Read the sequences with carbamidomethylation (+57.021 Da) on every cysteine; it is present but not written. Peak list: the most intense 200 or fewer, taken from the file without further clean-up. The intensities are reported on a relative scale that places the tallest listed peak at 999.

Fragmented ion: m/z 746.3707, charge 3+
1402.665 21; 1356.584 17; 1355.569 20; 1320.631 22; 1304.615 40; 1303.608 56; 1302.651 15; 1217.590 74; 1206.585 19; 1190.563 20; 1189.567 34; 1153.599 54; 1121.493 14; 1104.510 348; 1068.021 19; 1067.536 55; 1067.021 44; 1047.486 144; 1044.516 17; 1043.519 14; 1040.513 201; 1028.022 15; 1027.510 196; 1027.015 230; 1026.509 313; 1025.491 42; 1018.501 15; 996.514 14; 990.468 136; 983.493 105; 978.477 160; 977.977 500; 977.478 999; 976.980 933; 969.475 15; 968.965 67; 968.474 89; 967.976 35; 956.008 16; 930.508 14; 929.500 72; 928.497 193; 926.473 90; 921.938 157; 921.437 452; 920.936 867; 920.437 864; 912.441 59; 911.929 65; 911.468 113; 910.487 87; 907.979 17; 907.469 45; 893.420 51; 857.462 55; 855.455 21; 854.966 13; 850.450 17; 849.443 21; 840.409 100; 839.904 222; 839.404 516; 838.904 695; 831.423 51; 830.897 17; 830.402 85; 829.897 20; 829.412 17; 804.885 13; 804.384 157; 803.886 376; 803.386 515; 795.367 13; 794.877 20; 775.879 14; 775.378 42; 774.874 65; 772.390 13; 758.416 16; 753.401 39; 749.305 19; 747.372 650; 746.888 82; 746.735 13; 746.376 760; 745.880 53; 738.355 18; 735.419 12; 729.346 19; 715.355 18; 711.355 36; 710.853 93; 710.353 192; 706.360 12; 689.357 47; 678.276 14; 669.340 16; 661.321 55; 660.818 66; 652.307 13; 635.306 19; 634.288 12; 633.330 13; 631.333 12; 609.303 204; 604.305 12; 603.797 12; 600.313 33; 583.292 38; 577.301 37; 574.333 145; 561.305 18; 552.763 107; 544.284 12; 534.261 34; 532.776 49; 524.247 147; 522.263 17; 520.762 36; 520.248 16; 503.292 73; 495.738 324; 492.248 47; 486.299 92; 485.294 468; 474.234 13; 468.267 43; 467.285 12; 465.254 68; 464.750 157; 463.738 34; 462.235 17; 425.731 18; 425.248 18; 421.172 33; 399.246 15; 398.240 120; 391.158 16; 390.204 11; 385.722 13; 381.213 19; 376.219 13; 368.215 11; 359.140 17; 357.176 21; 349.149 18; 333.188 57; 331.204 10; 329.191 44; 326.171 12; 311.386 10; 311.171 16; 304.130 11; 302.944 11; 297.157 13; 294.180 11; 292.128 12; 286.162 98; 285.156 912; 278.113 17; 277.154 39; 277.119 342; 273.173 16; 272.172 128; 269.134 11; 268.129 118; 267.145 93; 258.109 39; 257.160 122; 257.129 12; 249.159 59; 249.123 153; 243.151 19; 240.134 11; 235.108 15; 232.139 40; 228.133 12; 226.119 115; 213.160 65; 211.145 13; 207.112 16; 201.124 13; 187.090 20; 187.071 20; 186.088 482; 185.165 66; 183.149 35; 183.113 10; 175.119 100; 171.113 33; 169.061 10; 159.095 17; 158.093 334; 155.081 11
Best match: NAVLYAGEVNYDASGLDGRPR (confidence 0.99)
Molecular formula: C96H149N29O33
Calculated mass: 2236.0873 Da
Precursor mass error: +1.3 ppm
Share of listed intensity explained: 69%
Backbone bonds with an ion: 15 of 20
Protein match: Ribonuclease E (FRAAL1923, Q0RPG0)
Taxon: Frankia alni
Precursor neutral mass: 2236.090 Da
Fragment annotation:
175.119: y1
272.172: y2
485.294: y4
243.151: y4^2+
857.462: y8
928.497: y9
464.750: y9^2+
1043.519: y10
522.263: y10^2+
1206.585: y11
603.797: y11^2+
1320.631: y12
660.818: y12^2+
710.353: y13^2+
774.874: y14^2+
803.386: y15^2+
838.904: y16^2+
920.437: y17^2+
976.980: y18^2+
1026.509: y19^2+
186.088: b2
285.156: b3
398.240: b4
561.305: b5
689.357: b7
467.285: y4-H2O
468.267: y4-NH3
583.292: y5-NH3
753.401: y7-NH3
910.487: y9-H2O
911.468: y9-NH3
1189.567: y11-NH3
1303.608: y12-NH3
652.307: y12-NH3^2+
1402.665: y13-NH3
794.877: y15-NH3^2+
829.897: y16-H2O^2+
911.929: y17-NH3^2+
967.976: y18-H2O^2+
169.061: b2-NH3
267.145: b3-H2O
268.129: b3-NH3
381.213: b4-NH3
158.093: a2
257.160: a3
171.113: internal AV
185.165: internal VL-CO
187.071: internal GE
207.112: internal YA-CO
213.160: internal VL
235.108: internal YA
249.159: internal LY-CO
258.109: internal AGE
277.154: internal LY
278.113: internal NY
292.128: internal YAG
357.176: internal AGEV
421.172: internal YAGE
159.095: a2 13C
187.090: b2 13C
269.134: b3-NH3 13C
273.173: y2 13C
286.162: b3 13C
399.246: b4 13C
465.254: y9^2+ 13C
486.299: y4 13C
661.321: y12^2+ 13C
710.853: y13^2+ 13C
711.355: y13^2+ 13C2
775.378: y14^2+ 13C
775.879: y14^2+ 13C2
803.886: y15^2+ 13C
804.384: y15^2+ 13C2
804.885: y15^2+ 13C3
839.404: y16^2+ 13C
839.904: y16^2+ 13C2
840.409: y16^2+ 13C3
920.936: y17^2+ 13C
921.437: y17^2+ 13C2
921.938: y17^2+ 13C3
929.500: y9 13C
930.508: y9 13C2
977.478: y18^2+ 13C
977.977: y18^2+ 13C2
978.477: y18^2+ 13C3
1027.015: y19^2+ 13C
1027.510: y19^2+ 13C2
1044.516: y10 13C
1190.563: y11-NH3 13C
1304.615: y12-NH3 13C
Probable second peptide in the scan: FEIGGPM[Oxidation]GDAGLTGR [z=2] - y2 232.139, b2 277.119, y3 333.188, b3 390.204, y5 503.292, y6 574.333, y8 746.376, y9 893.420, y10 990.468, y11 1047.486, y12 1104.510, y13 1217.590

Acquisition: The sample derives from Frankia alni ACN14a. Sample details: strain: ACN14a. The digest was prepared with trypsin. Measured on Q Exactive.